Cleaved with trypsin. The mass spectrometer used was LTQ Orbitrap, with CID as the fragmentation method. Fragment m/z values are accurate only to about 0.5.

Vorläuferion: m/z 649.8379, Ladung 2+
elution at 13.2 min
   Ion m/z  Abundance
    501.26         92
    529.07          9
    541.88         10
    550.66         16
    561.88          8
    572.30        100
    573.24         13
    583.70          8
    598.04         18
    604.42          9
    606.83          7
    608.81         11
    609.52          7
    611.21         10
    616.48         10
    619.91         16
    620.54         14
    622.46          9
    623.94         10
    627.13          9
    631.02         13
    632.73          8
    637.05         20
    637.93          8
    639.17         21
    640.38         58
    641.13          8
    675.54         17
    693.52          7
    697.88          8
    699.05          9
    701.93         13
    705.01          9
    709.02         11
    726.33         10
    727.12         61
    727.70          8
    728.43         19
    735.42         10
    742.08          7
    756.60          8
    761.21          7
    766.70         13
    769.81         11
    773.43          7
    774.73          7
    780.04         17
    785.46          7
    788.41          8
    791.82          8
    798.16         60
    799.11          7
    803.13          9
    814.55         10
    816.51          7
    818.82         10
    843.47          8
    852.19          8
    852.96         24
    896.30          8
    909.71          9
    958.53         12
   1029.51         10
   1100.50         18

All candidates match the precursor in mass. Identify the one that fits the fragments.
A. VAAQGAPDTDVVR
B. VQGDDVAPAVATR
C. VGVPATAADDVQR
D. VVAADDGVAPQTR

Answer: D
Matching b and y ions: 1 for A, 1 for B, 2 for C and 10 for D.

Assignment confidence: near certain, 99%
Fragment matches:
* 572.30 = y5
* 501.26 = y4
* 640.38 = precursor-H2O++
* 728.43 = y7
* 1100.50 = y11
* 573.24 = y5 isotope
* 958.53 = y9
* 1029.51 = y10
* 843.47 = y8